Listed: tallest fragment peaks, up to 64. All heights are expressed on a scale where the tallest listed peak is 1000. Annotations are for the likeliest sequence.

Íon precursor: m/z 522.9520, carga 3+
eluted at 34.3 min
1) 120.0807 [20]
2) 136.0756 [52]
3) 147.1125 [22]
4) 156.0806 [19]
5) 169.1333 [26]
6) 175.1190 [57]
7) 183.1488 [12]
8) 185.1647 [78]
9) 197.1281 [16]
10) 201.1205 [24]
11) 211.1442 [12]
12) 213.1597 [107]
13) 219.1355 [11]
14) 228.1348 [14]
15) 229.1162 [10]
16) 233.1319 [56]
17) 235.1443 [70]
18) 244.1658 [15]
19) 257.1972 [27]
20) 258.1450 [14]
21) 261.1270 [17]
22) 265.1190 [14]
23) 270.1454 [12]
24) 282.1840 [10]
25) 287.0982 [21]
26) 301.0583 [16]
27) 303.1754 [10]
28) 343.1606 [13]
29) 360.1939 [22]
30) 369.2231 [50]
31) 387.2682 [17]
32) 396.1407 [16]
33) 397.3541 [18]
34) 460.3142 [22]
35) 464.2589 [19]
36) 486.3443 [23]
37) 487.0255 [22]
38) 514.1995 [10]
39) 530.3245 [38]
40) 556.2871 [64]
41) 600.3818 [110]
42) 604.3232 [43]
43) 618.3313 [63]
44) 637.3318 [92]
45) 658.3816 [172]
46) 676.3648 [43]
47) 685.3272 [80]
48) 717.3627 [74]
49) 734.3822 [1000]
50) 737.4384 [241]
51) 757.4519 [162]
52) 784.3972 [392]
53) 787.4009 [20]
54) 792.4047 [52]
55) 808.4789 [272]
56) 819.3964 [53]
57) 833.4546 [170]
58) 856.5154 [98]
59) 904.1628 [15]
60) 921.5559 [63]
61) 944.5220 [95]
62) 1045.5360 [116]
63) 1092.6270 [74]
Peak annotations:
175.1190: y1
387.2682: y3
486.3443: y4
600.3818: y5
737.4384: y6
369.2231: y6 2+
808.4789: y7
921.5559: y8
1092.6270: y10
604.3232: y11 2+
261.1270: b2
360.1939: b3
197.1281: b2-CH4SO
233.1319: a2
287.0982: internal DGN
464.2589: internal HNVL
Peptide call: M[Oxidation]LVDGNLAHNVLVR
Match confidence: 0.99
Molecular formula: C67H115N21O20S
Monoisotopic mass: 1565.8348 Da
Error: -0.4 ppm
Explained intensity: 24%
Cleavages seen: 10 of 13
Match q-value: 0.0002
Protein match: NADH dehydrogenase [ubiquinone] 1 alpha subcomplex subunit 12 (CHLRE_11g467767v5, Q6UP31)
Neutral mass: 1565.834 Da

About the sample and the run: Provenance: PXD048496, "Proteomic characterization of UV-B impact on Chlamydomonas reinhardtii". Species sampled: Chlamydomonas reinhardtii. Sample conditions: material: cells, membrane-enriched pellet; treatment: UV-B; time: 16 h; medium: High Salt Medium. Protein digestion was performed with trypsin. What were the spectra measured on? Q Exactive HF.